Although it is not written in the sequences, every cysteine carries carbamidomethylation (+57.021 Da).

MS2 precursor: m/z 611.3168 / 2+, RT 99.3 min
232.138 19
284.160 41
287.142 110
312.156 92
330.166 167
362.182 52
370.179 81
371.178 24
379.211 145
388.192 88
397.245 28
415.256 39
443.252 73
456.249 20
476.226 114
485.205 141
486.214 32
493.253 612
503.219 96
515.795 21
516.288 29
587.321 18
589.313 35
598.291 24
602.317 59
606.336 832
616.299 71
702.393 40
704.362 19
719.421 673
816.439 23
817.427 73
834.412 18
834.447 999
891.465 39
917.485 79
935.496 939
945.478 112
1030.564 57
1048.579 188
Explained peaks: 232.138 [y2]; 287.142 [b2]; 312.156 [int(LTD-H2O)]; 330.166 [int(LTD)]; 362.182 [y3-NH3]; 370.179 [b3-H2O]; 379.211 [y3]; 388.192 [b3]; 443.252 [int(LTDL)]; 456.249 [int(DLLN)]; 476.226 [y4-NH3]; 485.205 [b4-H2O]; 493.253 [y4]; 503.219 [b4]; 515.795 [y9-H2O²⁺]; 516.288 [y9-NH3²⁺]; 589.313 [y5-NH3]; 598.291 [b5-H2O]; 602.317 [prec-H2O²⁺]; 606.336 [y5]; 616.299 [b5]; 702.393 [y6-NH3]; 719.421 [y6]; 816.439 [y7-H2O]; 817.427 [y7-NH3]; 834.447 [y7]; 917.485 [y8-H2O]; 935.496 [y8]; 1030.564 [y9-H2O]; 1048.579 [y9]
Best hit: [+42.0106]-MLTDLLNFGR, probability 99%
Calculated monoisotopic mass: 1220.6223 Da | Error: -2.7 ppm | Explained intensity: 94% | Bond coverage: 8 of 9 | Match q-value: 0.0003 | Observed mass: 1220.619 Da

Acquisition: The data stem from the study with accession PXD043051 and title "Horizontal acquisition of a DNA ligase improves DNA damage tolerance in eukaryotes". Source species: Adineta vaga. Sample details: material: whole animal soluble protein extract. The digesting enzyme was trypsin. The data come from timsTOF Pro.